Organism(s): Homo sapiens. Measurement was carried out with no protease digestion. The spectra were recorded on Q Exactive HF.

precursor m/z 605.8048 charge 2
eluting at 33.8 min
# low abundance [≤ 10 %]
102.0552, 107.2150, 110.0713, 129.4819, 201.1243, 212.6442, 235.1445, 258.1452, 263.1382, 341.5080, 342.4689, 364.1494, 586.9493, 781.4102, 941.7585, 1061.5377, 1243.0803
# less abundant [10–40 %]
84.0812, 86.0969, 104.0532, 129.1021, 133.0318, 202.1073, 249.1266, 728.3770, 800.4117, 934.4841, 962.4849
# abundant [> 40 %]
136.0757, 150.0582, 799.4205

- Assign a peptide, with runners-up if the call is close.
  KEILDEAYVM, high, 99%

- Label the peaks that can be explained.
  Y immonium 136.0757
y1 150.0582
b7 799.4205
b8 962.4849
y2 249.1266
M immonium 104.0532
L/I immonium 86.0969
K-NH3 immonium 84.0812
b6 728.3770
a8 934.4841
int(YV-CO) 235.1445
b9 1061.5377
b2 258.1452
b7-H2O 781.4102
int(EAY) 364.1494
E immonium 102.0552
int(YV) 263.1382

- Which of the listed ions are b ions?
  b2, b6, b7, b8 and b9.

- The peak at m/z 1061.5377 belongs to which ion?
  Peak m/z 1061.5377 -> b9: the first 9 residues (KEILDEAYV), charge 1+.

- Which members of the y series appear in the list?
  y1 and y2.

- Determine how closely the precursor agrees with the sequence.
  The calculated m/z comes out at 605.8048, for an error of -0.1 ppm.